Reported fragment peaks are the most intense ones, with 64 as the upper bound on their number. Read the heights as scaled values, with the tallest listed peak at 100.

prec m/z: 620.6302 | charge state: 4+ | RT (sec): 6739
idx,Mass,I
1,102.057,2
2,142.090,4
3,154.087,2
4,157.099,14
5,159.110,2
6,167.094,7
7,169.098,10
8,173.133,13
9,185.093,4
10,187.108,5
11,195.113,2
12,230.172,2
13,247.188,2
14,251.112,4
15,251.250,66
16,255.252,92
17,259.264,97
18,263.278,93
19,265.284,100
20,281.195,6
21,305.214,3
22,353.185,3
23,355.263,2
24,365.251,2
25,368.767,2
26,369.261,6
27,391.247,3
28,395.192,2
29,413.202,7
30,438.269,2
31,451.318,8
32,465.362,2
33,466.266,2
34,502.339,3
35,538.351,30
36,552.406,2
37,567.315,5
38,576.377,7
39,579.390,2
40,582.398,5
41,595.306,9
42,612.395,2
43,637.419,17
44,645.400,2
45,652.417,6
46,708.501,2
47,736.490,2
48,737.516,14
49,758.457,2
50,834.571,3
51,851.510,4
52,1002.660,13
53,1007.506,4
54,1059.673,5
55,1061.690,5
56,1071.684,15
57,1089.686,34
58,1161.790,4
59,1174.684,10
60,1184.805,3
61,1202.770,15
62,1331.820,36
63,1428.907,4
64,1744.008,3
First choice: (+304.21)-K(+304.21)PPASLEPSLDVVSK(+304.21) - 99%
Mods: a TMTpro tag on the N-terminus, a TMTpro tag on K1 and a TMTpro tag on K15 | Chemical formula: C94[13C]21H194N20[15N]6O32 | Precursor mass error: +1.5 ppm | Intensity explained: 27% | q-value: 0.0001 | Neutral mass: 2478.492 Da | Order not fixed by the main ion series: P3-A4, P8-S9
Peak assignments: 1331.82 -> b7, 1089.69 -> b5, 538.35 -> y2, 637.42 -> y3, 1202.77 -> b6, 1071.68 -> b5-H2O, 737.52 -> b1, 1002.66 -> b4, 595.31 -> PPASLE internal, 451.32 -> y1, 413.20 -> PSLD internal, 369.26 -> b1^2+, 1061.69 -> a5, 851.51 -> y5, 305.21 -> tag ion, 834.57 -> b2, 1744.01 -> b11, 758.46 -> b9^2+, 466.27 -> PPASL internal, 736.49 -> y4

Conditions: organism=Cricetulus griseus. Sample conditions: run type: fraction series; strain: CHO-K1 GS; material: cells; extract: tryptic peptides, high pH reversed-phase fraction; fraction: fraction 3. Digestion protease: trypsin. Tandem mass spectra were obtained on timsTOF Pro.